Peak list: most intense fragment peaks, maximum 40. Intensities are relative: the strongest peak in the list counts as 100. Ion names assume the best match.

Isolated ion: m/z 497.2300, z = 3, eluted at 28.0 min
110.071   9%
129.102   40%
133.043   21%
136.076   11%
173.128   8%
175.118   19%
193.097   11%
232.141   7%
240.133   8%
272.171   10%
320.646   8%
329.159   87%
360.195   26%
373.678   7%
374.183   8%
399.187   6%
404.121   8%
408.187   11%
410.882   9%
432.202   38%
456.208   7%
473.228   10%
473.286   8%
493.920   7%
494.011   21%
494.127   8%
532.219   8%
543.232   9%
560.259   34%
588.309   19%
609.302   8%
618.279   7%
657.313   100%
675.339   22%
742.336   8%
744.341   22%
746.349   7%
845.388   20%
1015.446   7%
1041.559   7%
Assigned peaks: 175.12 (y1+) | 272.17 (y2+) | 432.20 (y3+) | 560.26 (y4+) | 657.31 (y5+) | 329.16 (y5++) | 744.34 (y6+) | 845.39 (y7+) | 404.12 (b3+) | 532.22 (b4+) | 746.35 (b6+) | 373.68 (b6++) | 543.23 (y4-NH3+) | 320.65 (y5-NH3++) | 408.19 (b7-H2O++) | 133.04 (a1+)
Top hit: C(+57.02)DQKITSPQC(+57.02)PR (confidence 0.90)
Modified residues: carbamidomethylation on C1 and carbamidomethylation on C10
Calculated monoisotopic mass: 1488.6813 Da
Error: -8.8 ppm
Cleavages seen: 9 of 11
Protein match: Stabilin-1 (STAB1, Q9NY15)
Residues: 1411-1422
Taxon: Homo sapiens
Observed mass: 1488.668 Da

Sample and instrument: The analysed material came from Homo sapiens. The study asks which proteins released by acute myeloid leukemia blasts, either as soluble secreted factors or in extracellular vesicles such as exosomes, might mediate apoptosis resistance as measured by the Anti-Apoptotic Index. This part holds 10 runs in two series (A and B, five each). Conditions of this sample: clinical group: acute myeloid leukemia; method: Q Exactive LC-MS/MS. Digestion was done with trypsin. The experiment used HCD for fragmentation.